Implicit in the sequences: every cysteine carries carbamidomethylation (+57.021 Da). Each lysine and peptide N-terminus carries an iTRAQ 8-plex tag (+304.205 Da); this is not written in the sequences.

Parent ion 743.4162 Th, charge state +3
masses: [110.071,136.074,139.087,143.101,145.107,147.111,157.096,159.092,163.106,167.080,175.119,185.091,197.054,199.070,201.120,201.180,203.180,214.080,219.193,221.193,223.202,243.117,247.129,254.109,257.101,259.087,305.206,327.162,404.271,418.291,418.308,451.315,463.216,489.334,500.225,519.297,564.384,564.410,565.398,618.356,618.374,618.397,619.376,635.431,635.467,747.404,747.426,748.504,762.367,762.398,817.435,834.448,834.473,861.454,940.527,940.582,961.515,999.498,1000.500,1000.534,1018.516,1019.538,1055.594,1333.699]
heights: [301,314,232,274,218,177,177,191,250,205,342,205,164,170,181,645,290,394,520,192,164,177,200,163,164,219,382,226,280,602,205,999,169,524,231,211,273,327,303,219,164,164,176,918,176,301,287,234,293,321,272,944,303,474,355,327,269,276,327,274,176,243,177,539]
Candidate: LAEESPSLSDFIALK 99%
Mods: only the fixed ones
Theoretical neutral mass: 2227.2561 Da
Precursor error: -13.2 ppm
Bond coverage: 10 of 14
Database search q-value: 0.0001
Source protein: Lipoyl synthase, mitochondrial (LIP1, A0A444Y6F7)
Taxon: Arachis hypogaea
Observed mass: 2227.227 Da
Residues the ladder does not order: P6-S7, L8-D10, F11-I12
Ions assigned: 418.291 = b1, 451.315 = y1, 463.216 = int(LSDF), 489.334 = b2, 564.410 = y2, 618.374 = b3, 635.431 = y3, 747.426 = b4, 834.448 = b5, 861.454 = y13-H2O^2, 1000.534 = b7-H2O, 1018.516 = b7, 1333.699 = b10

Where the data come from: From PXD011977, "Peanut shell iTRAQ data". In terms of species, the sample is from Arachis hypogaea. Recorded for this sample: run type: fraction series; material: shell; extract: high-pH reversed-phase peptide fraction; itraq channels: mixed treatment conditions. Enzyme: trypsin. Instrument | TripleTOF 5600.